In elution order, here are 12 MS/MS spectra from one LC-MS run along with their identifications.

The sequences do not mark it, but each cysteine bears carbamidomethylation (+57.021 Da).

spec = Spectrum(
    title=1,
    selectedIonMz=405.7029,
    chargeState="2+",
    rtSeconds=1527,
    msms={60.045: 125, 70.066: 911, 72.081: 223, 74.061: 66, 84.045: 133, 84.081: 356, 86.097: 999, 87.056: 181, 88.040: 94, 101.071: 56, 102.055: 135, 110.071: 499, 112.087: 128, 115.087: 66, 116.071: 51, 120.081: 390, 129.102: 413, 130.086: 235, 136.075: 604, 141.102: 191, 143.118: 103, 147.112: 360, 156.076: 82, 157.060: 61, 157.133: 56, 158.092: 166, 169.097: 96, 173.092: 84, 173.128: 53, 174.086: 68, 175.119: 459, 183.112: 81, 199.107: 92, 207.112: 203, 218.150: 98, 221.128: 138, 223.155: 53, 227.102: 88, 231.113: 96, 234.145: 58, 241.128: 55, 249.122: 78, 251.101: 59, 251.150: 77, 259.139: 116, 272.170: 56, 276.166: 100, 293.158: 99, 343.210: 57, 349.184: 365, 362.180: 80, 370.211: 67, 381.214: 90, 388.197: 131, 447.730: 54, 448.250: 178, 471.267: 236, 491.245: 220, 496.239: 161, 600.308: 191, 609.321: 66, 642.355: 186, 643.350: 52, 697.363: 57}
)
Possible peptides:
  NSLDYAK (prob. 0.99)
Calculated mass: 809.3919 Da
Bonds covered: 5 of 6
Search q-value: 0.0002
Protein's organism: Mus musculus
Measured neutral mass: 809.391 Da
Residues whose order the peaks leave open: N1-S2
Peak annotations:
  147.112 y1 +K
  218.150 y2 +A
  381.214 y3 +Y
  496.239 y4 +D
  609.321 y5 +L
  129.102 y1-H2O
  130.086 y1-NH3
  87.056 a1
  174.086 a2
  60.045 imm(S)
  84.081 imm(K-NH3)
  86.097 imm(L/I)
  88.040 imm(D)
  136.075 imm(Y)

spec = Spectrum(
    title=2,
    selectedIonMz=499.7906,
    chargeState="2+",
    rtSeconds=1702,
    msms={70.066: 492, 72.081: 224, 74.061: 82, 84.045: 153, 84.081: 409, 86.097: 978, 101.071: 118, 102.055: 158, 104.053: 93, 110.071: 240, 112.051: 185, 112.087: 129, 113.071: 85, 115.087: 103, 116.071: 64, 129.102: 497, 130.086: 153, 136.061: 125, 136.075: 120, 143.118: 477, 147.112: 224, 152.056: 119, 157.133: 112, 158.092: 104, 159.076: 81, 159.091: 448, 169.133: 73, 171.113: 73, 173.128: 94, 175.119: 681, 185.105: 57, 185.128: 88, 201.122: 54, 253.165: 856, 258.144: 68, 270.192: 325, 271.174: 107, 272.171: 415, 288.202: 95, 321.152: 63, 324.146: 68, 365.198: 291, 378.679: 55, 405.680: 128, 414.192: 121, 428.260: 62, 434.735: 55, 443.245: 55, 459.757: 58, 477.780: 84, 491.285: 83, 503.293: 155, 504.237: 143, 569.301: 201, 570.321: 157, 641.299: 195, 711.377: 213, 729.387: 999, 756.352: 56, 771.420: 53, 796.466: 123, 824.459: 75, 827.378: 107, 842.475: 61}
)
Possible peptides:
  LRPETNLR (prob. 0.99)
Calculated mass: 997.5669 Da
Bonds covered: 5 of 7
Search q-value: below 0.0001
Protein's organism: Mus musculus
Measured neutral mass: 997.567 Da
Residues whose order the peaks leave open: P3-E4, T5-N6
Peak annotations:
  175.119 y1 +R
  288.202 y2 +L
  503.293 y4 +TN
  729.387 y6 +PE
  365.198 y6++
  443.245 y7++ +R
  270.192 b2 +LR
  711.377 b6
  824.459 b7 +L
  158.092 y1-NH3
  271.174 y2-NH3
  434.735 y7-NH3++
  253.165 b2-NH3
  796.466 a7
  70.066 imm(P)
  74.061 imm(T)
  84.045 imm(E-H2O)
  86.097 imm(L/I)
  102.055 imm(E)
  112.087 imm(R-NH3)

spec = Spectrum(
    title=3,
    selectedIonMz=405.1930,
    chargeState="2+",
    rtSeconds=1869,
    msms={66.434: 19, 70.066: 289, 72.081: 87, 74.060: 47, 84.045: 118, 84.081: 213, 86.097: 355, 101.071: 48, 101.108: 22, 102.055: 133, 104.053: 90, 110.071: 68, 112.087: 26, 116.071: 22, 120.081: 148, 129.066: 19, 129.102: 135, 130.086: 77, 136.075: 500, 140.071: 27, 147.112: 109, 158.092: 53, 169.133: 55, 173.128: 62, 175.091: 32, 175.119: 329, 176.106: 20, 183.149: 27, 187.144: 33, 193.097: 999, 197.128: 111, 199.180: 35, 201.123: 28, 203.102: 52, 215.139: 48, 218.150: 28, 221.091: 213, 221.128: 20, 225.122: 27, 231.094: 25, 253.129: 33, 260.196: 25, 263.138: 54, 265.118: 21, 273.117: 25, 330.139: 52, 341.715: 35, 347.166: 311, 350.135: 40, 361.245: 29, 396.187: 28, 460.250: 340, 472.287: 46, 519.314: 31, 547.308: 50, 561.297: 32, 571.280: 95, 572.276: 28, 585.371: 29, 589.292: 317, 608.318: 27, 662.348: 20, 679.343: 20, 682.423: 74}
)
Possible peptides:
  GYEIGDR (prob. 0.85)
Calculated mass: 808.3715 Da
Bonds covered: 4 of 6
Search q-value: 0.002
Measured neutral mass: 808.371 Da
Residues whose order the peaks leave open: G1-Y2, G5-D6
Peak annotations:
  175.119 y1 +R
  347.166 y3 +GD
  460.250 y4 +I
  589.292 y5 +E
  221.091 b2 +GY
  350.135 b3 +E
  158.092 y1-NH3
  273.117 y2-NH3
  330.139 y3-NH3
  571.280 y5-H2O
  193.097 a2
  396.187 precursor-H2O++
  84.045 imm(E-H2O)
  86.097 imm(L/I)
  102.055 imm(E)
  112.087 imm(R-NH3)
  136.075 imm(Y)

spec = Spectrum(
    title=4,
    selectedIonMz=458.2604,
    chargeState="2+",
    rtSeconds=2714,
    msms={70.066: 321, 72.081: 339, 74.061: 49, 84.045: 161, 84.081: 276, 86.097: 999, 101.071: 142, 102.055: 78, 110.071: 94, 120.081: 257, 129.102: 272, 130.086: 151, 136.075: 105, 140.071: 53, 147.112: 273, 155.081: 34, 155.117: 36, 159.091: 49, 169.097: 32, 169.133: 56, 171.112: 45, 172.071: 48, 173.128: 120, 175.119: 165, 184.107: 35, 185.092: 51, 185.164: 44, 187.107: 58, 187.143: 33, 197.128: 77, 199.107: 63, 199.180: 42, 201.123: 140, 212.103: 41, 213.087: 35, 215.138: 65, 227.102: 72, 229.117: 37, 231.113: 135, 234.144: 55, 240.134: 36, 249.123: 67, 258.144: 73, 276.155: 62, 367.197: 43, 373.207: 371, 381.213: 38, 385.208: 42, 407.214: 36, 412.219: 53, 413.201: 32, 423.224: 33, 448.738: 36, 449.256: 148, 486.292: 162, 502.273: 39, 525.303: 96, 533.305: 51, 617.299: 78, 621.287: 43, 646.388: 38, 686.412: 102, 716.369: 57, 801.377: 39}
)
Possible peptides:
  QTSILPEK (prob. 0.99)
Calculated mass: 914.5073 Da
Bonds covered: 5 of 7
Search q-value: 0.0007
Measured neutral mass: 914.506 Da
Residues whose order the peaks leave open: Q1-T2, S3-I4
Peak annotations:
  147.112 y1 +K
  276.155 y2 +E
  373.207 y3 +P
  486.292 y4 +L
  686.412 y6 +SI
  129.102 y1-H2O
  130.086 y1-NH3
  258.144 y2-H2O
  212.103 b2-H2O
  213.087 b2-NH3
  412.219 b4-H2O
  413.201 b4-NH3
  525.303 b5-H2O
  101.071 a1
  449.256 precursor-H2O++
  173.128 int(SI-CO)
  199.107 int(PE-CO)
  201.123 int(SI)
  227.102 int(PE)
  70.066 imm(P)
  74.061 imm(T)
  84.045 imm(E-H2O)
  84.081 imm(K-NH3)
  86.097 imm(L/I)
  102.055 imm(E)

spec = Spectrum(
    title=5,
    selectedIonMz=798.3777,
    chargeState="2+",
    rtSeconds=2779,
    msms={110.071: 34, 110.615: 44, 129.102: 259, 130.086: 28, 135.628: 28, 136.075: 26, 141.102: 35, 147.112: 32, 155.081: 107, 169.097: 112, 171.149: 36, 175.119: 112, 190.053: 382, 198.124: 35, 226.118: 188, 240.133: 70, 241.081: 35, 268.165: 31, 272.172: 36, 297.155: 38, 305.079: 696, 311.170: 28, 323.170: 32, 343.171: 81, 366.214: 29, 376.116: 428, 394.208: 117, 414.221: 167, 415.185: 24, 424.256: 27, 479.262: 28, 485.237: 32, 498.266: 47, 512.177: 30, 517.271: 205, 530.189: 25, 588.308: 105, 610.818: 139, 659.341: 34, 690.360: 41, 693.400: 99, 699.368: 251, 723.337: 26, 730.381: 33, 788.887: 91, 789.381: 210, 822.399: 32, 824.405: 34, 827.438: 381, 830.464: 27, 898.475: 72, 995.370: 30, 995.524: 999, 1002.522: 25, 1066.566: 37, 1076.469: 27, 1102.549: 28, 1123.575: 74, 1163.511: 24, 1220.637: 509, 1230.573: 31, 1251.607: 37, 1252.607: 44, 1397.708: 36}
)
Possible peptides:
  (ac)-M(ox)DAPGAPAPAAAPSSAR (prob. 0.99)
Calculated mass: 1594.7410 Da
Bonds covered: 13 of 16
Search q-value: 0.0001
Protein's organism: Mus musculus
Measured neutral mass: 1594.741 Da
Residues whose order the peaks leave open: P13-A16
Peak annotations:
  175.119 y1 +R
  517.271 y5
  588.308 y6 +A
  659.341 y7 +A
  730.381 y8 +A
  827.438 y9 +P
  414.221 y9++
  898.475 y10 +A
  995.524 y11 +P
  498.266 y11++
  1066.566 y12 +A
  1123.575 y13 +G
  1220.637 y14 +P
  610.818 y14++
  190.053 b1 +(ac)-M(ox)
  305.079 b2 +D
  376.116 b3 +A
  530.189 b5 +PG
  241.081 b2-CH4SO
  512.177 b5-H2O
  141.102 int(AP-CO)
  155.081 int(PG)
  169.097 int(AP)
  226.118 int(APG)
  240.133 int(APA)
  297.155 int(APGA)
  311.170 int(APAA)
  323.170 int(PGAP)
  394.208 int(PGAPA)
  479.262 int(PAPAAA)

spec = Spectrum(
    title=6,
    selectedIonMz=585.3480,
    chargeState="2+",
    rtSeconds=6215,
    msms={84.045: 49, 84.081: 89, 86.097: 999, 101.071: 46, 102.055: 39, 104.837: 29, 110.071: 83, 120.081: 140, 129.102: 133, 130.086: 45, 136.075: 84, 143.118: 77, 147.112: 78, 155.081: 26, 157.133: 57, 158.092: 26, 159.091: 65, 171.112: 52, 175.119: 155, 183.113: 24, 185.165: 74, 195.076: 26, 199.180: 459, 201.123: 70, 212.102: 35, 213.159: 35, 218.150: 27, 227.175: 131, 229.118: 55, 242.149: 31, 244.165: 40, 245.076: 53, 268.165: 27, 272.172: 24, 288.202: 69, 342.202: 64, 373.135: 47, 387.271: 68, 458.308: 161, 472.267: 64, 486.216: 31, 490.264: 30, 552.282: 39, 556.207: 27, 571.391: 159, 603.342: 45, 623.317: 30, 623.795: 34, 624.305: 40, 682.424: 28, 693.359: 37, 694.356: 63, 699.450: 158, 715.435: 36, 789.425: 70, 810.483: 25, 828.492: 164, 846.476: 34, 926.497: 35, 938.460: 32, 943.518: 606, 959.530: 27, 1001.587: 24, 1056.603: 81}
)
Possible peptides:
  LLDEQLAVLR (prob. 0.99)
Calculated mass: 1168.6816 Da
Bonds covered: 9 of 9
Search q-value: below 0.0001
Protein's organism: Mus musculus
Measured neutral mass: 1168.681 Da
Residues whose order the peaks leave open: none
Peak annotations:
  175.119 y1 +R
  288.202 y2 +L
  387.271 y3 +V
  458.308 y4 +A
  571.391 y5 +L
  699.450 y6 +Q
  828.492 y7 +E
  943.518 y8 +D
  472.267 y8++
  1056.603 y9 +L
  227.175 b2 +LL
  342.202 b3 +D
  158.092 y1-NH3
  682.424 y6-NH3
  810.483 y7-H2O
  926.497 y8-NH3
  199.180 a2
  143.118 int(AV-CO)
  171.112 int(AV)
  185.165 int(VL-CO)
  201.123 int(LD-CO)
  213.159 int(VL)
  229.118 int(LD)
  242.149 int(QL)
  245.076 int(DE)
  373.135 int(DEQ)
  486.216 int(LDEQ)
  84.045 imm(E-H2O)
  86.097 imm(L/I)
  101.071 imm(Q)
  102.055 imm(E)

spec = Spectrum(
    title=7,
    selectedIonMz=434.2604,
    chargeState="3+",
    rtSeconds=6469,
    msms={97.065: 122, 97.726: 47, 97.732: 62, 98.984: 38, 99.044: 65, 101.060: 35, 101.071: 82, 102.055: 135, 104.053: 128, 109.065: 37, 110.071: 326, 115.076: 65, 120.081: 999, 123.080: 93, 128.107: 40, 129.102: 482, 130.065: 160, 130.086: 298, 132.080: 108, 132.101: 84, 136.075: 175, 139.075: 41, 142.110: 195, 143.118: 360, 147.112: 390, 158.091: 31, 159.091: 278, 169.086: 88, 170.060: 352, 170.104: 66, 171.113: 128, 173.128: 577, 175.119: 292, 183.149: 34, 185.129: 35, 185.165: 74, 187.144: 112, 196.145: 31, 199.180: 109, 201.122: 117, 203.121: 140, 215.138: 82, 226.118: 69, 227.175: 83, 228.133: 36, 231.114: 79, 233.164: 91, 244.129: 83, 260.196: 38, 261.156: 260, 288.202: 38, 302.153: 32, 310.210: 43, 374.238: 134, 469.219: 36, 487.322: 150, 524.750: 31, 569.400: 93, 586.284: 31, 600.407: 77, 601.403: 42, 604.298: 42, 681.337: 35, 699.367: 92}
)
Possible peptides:
  AVMVSNVLLINK (prob. 0.99)
Calculated mass: 1299.7584 Da
Bonds covered: 7 of 11
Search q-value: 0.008
Protein's organism: Mus musculus
Measured neutral mass: 1299.759 Da
Residues whose order the peaks leave open: A1-V2, V4-V7
Peak annotations:
  147.112 y1 +K
  261.156 y2 +N
  374.238 y3 +I
  487.322 y4 +L
  600.407 y5 +L
  171.113 b2 +AV
  302.153 b3 +M
  129.102 y1-H2O
  130.086 y1-NH3
  244.129 y2-NH3
  143.118 a2
  104.053 imm(M)

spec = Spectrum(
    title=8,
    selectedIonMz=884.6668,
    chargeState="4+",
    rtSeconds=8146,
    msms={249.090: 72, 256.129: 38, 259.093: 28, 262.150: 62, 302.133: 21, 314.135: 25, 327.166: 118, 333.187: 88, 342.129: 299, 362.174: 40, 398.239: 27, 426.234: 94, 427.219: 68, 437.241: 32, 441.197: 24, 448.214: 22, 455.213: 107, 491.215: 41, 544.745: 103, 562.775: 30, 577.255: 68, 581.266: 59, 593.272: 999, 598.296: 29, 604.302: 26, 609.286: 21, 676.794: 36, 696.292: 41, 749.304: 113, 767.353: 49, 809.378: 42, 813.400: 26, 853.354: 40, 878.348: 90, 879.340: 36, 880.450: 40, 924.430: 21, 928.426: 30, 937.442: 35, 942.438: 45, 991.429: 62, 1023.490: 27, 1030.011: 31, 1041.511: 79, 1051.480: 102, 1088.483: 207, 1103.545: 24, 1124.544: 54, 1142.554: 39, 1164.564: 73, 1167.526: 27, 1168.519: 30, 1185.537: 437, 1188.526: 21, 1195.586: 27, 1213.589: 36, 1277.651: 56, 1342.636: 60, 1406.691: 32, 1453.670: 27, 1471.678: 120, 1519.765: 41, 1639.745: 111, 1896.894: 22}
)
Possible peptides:
  LGLGIDEDEVTAEEPSAAVPDEIPPLEGDEDASR (prob. 0.99)
Calculated mass: 3534.6373 Da
Bonds covered: 17 of 33
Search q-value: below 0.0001
Protein's organism: Mus musculus
Measured neutral mass: 3534.638 Da
Residues whose order the peaks leave open: L1-D8, P15-V19, P20-I23, G28-D29, S33-R34
Peak annotations:
  262.150 y2 +SR
  333.187 y3 +A
  448.214 y4 +D
  577.255 y5 +E
  749.304 y7 +GD
  878.348 y8 +E
  991.429 y9 +L
  1088.483 y10 +P
  544.745 y10++
  1185.537 y11 +P
  593.272 y11++
  1639.745 y15
  813.400 b8
  942.438 b9 +E
  1041.511 b10 +V
  1142.554 b11 +T
  1213.589 b12 +A
  1342.636 b13 +E
  1471.678 b14 +E
  1896.894 b19
  1167.526 y11-H2O
  1168.519 y11-NH3
  924.430 b9-H2O
  1023.490 b10-H2O
  1124.544 b11-H2O
  1195.586 b12-H2O
  1453.670 b14-H2O
  256.129 int(PSA)
  259.093 int(EE)
  302.133 int(TAE)
  314.135 int(EPS)
  327.166 int(PSAA)
  342.129 int(PDE)
  426.234 int(PSAAV)
  437.241 int(EIPP)
  441.197 int(VPDE)
  455.213 int(PDEI)
  609.286 int(PPLEGD)

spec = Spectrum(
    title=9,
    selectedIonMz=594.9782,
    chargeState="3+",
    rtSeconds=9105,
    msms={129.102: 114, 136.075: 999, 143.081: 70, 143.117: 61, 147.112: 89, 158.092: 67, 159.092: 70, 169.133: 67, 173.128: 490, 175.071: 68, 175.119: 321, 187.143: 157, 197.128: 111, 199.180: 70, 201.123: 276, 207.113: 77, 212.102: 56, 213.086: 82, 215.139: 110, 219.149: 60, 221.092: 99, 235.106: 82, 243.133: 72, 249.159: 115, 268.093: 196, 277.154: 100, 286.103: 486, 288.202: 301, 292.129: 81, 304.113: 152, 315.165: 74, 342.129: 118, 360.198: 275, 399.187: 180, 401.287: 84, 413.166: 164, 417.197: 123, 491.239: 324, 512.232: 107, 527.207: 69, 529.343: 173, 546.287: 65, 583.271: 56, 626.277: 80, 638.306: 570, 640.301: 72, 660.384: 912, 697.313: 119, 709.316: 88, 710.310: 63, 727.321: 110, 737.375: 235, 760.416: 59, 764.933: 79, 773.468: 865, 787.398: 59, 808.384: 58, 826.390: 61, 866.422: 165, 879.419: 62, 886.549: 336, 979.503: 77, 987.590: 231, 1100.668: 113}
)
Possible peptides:
  YLLQNTALEVFMANR (prob. 0.99)
Calculated mass: 1781.9134 Da
Bonds covered: 8 of 14
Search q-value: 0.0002
Protein's organism: Mus musculus
Measured neutral mass: 1781.913 Da
Residues whose order the peaks leave open: Y1-L2, L3-A7, A13-N14
Peak annotations:
  175.119 y1 +R
  360.198 y3 +AN
  491.239 y4 +M
  638.306 y5 +F
  737.375 y6 +V
  866.422 y7 +E
  979.503 y8 +L
  277.154 b2 +YL
  158.092 y1-NH3
  787.398 b7-NH3
  249.159 a2
  136.075 imm(Y)

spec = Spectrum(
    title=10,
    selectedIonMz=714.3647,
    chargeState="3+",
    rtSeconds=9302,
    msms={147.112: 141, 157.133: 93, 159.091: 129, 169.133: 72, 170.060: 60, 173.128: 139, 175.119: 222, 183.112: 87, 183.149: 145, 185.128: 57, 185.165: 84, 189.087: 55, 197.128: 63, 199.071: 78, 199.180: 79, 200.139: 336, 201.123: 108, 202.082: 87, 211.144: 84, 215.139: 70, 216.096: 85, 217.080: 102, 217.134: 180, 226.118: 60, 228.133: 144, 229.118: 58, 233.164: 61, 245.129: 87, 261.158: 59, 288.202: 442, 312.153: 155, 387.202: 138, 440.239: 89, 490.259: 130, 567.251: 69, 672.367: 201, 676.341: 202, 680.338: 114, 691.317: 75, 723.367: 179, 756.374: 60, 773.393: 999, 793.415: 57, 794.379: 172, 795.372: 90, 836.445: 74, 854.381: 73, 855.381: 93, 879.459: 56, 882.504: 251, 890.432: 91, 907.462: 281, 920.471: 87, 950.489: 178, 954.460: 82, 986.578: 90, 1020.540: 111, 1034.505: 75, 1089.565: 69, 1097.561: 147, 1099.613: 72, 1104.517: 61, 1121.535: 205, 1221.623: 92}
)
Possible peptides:
  NLDLSHNLISNFPWSDLR (prob. 0.99)
Calculated mass: 2140.0702 Da
Bonds covered: 12 of 17
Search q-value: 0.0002
Protein's organism: Mus musculus
Measured neutral mass: 2140.072 Da
Residues whose order the peaks leave open: N1-L2, D3-H6, S15-D16
Peak annotations:
  175.119 y1 +R
  288.202 y2 +L
  490.259 y4 +SD
  676.341 y5 +W
  773.393 y6 +P
  387.202 y6++
  920.471 y7 +F
  1034.505 y8 +N
  1121.535 y9 +S
  228.133 b2 +NL
  680.338 b6
  794.379 b7 +N
  907.462 b8 +L
  1020.540 b9 +I
  1221.623 b11 +SN
  756.374 y6-NH3
  1104.517 y9-NH3
  890.432 b8-NH3
  1089.565 b10-H2O
  200.139 a2
  173.128 int(LS-CO)
  183.112 int(LS-H2O)
  201.123 int(LS)
  202.082 int(SN)
  217.134 int(FP-CO)
  229.118 int(LD)
  245.129 int(FP)
  159.091 imm(W)

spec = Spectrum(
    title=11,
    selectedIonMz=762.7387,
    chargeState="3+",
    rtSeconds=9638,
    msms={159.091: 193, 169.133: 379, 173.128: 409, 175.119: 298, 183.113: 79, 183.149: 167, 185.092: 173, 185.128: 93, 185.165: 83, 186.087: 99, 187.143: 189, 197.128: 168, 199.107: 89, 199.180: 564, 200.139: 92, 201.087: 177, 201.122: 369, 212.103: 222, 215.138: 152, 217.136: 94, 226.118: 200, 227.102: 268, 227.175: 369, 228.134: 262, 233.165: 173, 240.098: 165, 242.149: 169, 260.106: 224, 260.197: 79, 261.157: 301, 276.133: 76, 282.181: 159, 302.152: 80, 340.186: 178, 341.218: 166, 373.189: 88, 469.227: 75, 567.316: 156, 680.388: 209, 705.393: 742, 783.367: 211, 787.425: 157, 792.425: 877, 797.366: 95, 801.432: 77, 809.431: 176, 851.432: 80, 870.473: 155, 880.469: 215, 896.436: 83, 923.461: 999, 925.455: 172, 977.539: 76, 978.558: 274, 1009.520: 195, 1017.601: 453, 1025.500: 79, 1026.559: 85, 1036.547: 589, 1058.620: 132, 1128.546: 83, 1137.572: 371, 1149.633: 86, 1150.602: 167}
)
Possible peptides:
  LLNPEIEAEQILMSPNSFIK (prob. 0.99)
Calculated mass: 2285.1977 Da
Bonds covered: 12 of 19
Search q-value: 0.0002
Protein's organism: Mus musculus
Measured neutral mass: 2285.194 Da
Residues whose order the peaks leave open: P4-E5, I6-E7, P15-F18, I19-K20
Peak annotations:
  260.197 y2 +IK
  705.393 y6
  792.425 y7 +S
  923.461 y8 +M
  1036.547 y9 +L
  1149.633 y10 +I
  227.175 b2 +LL
  341.218 b3 +N
  567.316 b5 +PE
  809.431 b7 +IE
  880.469 b8 +A
  1009.520 b9 +E
  1137.572 b10 +Q
  199.180 a2
  185.092 int(SP)
  199.107 int(PE-CO)
  200.139 int(LN-CO)
  201.087 int(EA)
  212.103 int(NP)
  227.102 int(PE)
  228.134 int(LN)
  233.165 int(FI-CO)
  242.149 int(QI)
  261.157 int(FI)
  340.186 int(PEI)
  469.227 int(PEIE)

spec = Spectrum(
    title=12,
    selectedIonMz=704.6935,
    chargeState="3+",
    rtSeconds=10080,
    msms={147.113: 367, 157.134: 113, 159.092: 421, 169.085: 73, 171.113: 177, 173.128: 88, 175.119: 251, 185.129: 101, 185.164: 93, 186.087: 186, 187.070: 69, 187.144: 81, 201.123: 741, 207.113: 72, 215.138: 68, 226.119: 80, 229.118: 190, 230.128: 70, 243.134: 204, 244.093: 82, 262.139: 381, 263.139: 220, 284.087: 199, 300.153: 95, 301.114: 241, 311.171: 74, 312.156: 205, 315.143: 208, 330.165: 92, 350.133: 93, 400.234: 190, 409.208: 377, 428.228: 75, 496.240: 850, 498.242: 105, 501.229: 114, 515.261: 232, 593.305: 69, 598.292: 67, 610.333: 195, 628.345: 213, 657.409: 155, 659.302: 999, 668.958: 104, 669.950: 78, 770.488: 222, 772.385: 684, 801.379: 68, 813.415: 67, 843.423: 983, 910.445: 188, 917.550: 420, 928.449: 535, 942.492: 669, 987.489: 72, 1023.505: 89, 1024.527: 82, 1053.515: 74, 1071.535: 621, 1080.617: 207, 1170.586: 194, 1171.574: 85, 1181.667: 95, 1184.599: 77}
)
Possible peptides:
  WAGLSIGQDIEVALYSFDK (prob. 0.99)
Calculated mass: 2111.0575 Da
Bonds covered: 14 of 18
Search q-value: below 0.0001
Protein's organism: Mus musculus
Measured neutral mass: 2111.059 Da
Residues whose order the peaks leave open: W1-G3, G7-D9
Peak annotations:
  147.113 y1 +K
  262.139 y2 +D
  409.208 y3 +F
  496.240 y4 +S
  659.302 y5 +Y
  772.385 y6 +L
  843.423 y7 +A
  942.492 y8 +V
  1071.535 y9 +E
  315.143 b3 +WAG
  428.228 b4 +L
  515.261 b5 +S
  628.345 b6 +I
  928.449 b9 +GQD
  1170.586 b11 +IE
  1053.515 y9-H2O
  610.333 b6-H2O
  910.445 b9-H2O
  230.128 a2
  400.234 a4
  157.134 int(AL-CO)
  171.113 int(GL)
  173.128 int(LS-CO)
  185.129 int(AL)
  186.087 int(GQ)
  201.123 int(LS)
  215.138 int(IE-CO)
  229.118 int(DI)
  243.134 int(IE)
  244.093 int(QD)
  300.153 int(EVA)
  301.114 int(GQD)
  350.133 int(SFD)
  159.092 imm(W)

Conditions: Sample species: Mus musculus. The study asks how loss of the adaptor protein GRB2 in microglia affects brain development and cerebrospinal fluid homeostasis. Whole brains from control (Grb2 fl/fl) mice and hydrocephalic mice with microglia-specific Grb2 deletion (Cx3cr1-Cre Grb2 fl/fl) were compared by label-free proteomics. Sample conditions: material: whole brain; genotype: microglia-specific Grb2 knockout (Cx3cr1-Cre Grb2 fl/fl); health: hydrocephalus. Protease used: trypsin. Data were collected with HCD fragmentation on Q Exactive Plus.